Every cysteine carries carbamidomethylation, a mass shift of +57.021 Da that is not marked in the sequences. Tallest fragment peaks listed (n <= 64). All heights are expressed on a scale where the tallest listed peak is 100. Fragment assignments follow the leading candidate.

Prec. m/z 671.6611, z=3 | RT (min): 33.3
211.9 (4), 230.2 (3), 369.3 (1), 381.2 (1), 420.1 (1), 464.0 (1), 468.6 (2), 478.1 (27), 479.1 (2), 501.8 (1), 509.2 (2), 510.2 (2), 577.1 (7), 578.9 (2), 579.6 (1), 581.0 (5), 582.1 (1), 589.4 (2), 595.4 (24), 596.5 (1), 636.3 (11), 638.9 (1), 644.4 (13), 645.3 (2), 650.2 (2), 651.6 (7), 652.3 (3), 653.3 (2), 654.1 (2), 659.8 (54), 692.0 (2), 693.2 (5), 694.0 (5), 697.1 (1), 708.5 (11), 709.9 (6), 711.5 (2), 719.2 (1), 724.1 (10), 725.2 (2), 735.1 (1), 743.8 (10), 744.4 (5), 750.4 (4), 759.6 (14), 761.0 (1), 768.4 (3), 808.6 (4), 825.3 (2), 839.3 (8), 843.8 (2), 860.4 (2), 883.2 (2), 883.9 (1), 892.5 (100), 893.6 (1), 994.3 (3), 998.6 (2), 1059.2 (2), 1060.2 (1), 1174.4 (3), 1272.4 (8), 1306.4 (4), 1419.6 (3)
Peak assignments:
211.9: b2-H2O
478.1: y4
479.1: y4 isotope
577.1: y5
595.4: y16+++
636.3: b12-H2O++
651.6: y11++
693.2: b7-H2O
708.5: y12++
724.1: y6
725.2: y6 isotope
743.8: y13++
759.6: b14-H2O++ or b14-NH3++
768.4: b14++
839.3: y7 or b8
892.5: y16++
994.3: b10-NH3
1059.2: y9
1060.2: y9 isotope
1272.4: b12-NH3
1419.6: b13-NH3
Putative peptide: QTPAEALKDGYDFVPM[Oxidation]SK [confident]
Molecular formula: C89H137N21O30S
Explained intensity: 62%
Source protein: Carbon starvation protein CstA (C8U37_12813, A0A2T5I9I1)
Taxon: Trichococcus patagoniensis
Measured neutral mass: 2011.961 Da
Stretches of unproven order: Q1-T2, P3-E5, K8-D9, G10-D12, P15-K18

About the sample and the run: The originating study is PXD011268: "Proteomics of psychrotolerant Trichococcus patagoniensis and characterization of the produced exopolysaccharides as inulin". Sample organism: Trichococcus patagoniensis. Recorded for this sample: strain: DSM 18806T; material: cells; treatment: growth at 30 °C; extract: French press lysate, in-gel tryptic digest; fraction: gel slice c. The digestion used trypsin. The peptide ions were fragmented by CID; the mass spectrometer was LTQ Orbitrap. Fragments were measured at unit resolution, so match them within 0.5 m/z.